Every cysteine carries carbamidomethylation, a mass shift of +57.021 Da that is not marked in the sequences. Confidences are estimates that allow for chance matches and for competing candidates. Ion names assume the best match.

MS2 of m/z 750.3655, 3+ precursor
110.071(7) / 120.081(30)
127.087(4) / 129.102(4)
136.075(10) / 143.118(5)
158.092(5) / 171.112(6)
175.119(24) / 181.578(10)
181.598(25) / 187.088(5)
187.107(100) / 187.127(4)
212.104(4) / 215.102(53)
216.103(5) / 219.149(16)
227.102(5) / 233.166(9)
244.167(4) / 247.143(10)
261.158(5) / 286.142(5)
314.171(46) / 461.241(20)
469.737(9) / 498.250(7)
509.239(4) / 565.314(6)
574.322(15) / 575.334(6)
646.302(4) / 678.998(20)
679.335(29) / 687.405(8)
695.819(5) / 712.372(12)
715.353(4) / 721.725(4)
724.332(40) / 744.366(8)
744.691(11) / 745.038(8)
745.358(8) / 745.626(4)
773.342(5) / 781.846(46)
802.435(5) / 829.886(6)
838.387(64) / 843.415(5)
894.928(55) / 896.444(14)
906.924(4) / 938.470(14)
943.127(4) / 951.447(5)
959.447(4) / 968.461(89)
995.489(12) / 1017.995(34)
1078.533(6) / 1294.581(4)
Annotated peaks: -
Suggested sequence: no confident match
Precursor neutral mass: 2248.075 Da

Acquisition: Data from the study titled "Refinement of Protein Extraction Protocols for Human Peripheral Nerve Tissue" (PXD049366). Sample species: Homo sapiens. Conditions of this sample: material: sural nerve tissue, fresh frozen; extract: RIPA buffer then 8 M urea, Bullet Blender; dose: 4700 µg tissue. The digest was prepared with trypsin. Acquired on Orbitrap Eclipse with HCD.